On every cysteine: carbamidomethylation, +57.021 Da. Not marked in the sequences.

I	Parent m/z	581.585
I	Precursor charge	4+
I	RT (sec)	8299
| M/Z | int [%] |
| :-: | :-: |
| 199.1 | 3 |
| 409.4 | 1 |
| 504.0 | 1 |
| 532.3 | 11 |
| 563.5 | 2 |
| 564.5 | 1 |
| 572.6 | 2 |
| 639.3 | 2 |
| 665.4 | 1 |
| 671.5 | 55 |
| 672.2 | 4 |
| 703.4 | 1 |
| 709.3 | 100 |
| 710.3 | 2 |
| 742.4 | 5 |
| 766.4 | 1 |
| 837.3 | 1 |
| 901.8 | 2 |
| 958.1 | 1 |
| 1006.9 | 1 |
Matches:
- VVLPLEGLIDMDK[+8.0142]EISR[+10.0083]LEK[+8.0142] (very likely)
Modified residues: a heavy SILAC label on K13, a heavy SILAC label on R17 and a heavy SILAC label on K20 | Elemental formula: C84[13C]18H177N17[15N]8O32S | Protein: Valine--tRNA ligase (valS, A6QHJ8) | Position in protein: 801-820 | Taxon: Staphylococcus aureus | Order taken from the database: E6-S16, R17-K20
Ions assigned: 709.3 -> y18 3+; 671.5 -> y17 3+; 742.4 -> y19 3+; 199.1 -> b2; 563.5 -> y4; 901.8 -> y15 2+; 409.4 -> b4

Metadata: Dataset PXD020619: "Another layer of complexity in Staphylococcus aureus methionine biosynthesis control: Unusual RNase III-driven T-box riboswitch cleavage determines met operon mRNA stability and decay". organism=Staphylococcus aureus subsp. aureus str. Newman. Proteins were cut into peptides with trypsin. Fragmentation was done with CID. Fragment m/z values are accurate only to about 0.5.